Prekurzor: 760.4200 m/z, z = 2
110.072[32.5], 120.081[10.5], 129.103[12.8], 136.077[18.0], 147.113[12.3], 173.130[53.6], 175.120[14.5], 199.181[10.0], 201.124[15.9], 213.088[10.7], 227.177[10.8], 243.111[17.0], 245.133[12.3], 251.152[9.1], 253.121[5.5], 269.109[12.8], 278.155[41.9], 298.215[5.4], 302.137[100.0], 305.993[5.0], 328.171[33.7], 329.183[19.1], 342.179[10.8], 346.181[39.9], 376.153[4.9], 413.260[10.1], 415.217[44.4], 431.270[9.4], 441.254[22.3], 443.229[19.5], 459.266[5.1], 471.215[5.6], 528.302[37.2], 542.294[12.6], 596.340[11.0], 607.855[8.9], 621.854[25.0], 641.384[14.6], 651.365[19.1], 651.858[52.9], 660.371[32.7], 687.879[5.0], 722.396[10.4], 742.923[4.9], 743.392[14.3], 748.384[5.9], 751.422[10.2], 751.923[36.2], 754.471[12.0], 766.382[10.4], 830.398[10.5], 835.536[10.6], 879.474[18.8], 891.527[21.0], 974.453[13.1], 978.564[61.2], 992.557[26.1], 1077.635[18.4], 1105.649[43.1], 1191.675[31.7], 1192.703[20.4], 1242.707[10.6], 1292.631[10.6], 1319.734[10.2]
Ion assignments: y1 147.113; y2 278.155; y3 415.217; y4 528.302; y5 641.384; y6 754.471; y7 891.527; y8 978.564; y9 1077.635; y10 1191.675; y10 2+ 596.340; y11 1319.734; y11 2+ 660.371; b2 201.124; b3 329.183; b4 443.229; b5 542.294; b7 766.382; b8 879.474; b9 992.557; b10 1105.649; b11 1242.707; b11 2+ 621.854; y1-H2O 129.103; y11-H2O 2+ 651.365; y11-NH3 2+ 651.858; b7-H2O 748.384; a2 173.130; parent-H2O 2+ 751.422; parent-NH3 2+ 751.923; LI-CO internal 199.181; LI internal 227.177; QN internal 243.111; HL internal 251.152; HM internal 269.109; QNV internal 342.179; H immonium 110.072
Matches:
1. SIQNVSHLILHMK [90%]
Modified residues: none
Calculated mass: 1518.8341 Da
Mass error: -5.7 ppm
Bond coverage: 11 of 12
Species: Homo sapiens
Residues whose order the peaks leave open: S1-I2

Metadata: Source organism: Homo sapiens. The proteins underwent trypsin digestion. Which fragmentation method? HCD.